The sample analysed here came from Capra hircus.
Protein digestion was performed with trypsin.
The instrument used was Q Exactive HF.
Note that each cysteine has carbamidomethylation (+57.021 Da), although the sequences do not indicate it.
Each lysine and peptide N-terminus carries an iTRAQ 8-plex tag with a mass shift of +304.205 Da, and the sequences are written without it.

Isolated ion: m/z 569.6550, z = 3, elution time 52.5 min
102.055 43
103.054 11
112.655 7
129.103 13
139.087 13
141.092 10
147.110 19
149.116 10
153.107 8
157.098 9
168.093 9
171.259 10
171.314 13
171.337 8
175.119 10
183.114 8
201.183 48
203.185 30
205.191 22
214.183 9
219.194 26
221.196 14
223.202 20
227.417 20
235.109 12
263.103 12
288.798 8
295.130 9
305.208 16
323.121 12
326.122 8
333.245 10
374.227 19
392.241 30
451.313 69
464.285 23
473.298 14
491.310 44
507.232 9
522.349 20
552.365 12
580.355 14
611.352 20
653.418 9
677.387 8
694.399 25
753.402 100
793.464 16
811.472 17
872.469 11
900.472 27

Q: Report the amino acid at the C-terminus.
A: It is lysine (K).

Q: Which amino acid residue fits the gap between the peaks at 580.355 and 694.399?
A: Spacing 114.044 -> asparagine (N), residue mass 114.043.

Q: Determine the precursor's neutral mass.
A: Computed: 1705.943 Da. Method: (m/z − 1.00728) × 3.

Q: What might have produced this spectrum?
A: SVFDFLNEK
Confidence: firm, 99%

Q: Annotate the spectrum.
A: 102.06 imm E, 305.21 tag ion, 392.24 b1, 451.31 y1, 473.30 b2-H2O, 491.31 b2, 580.36 y2, 694.40 y3, 753.40 b4, 872.47 a5, 900.47 b5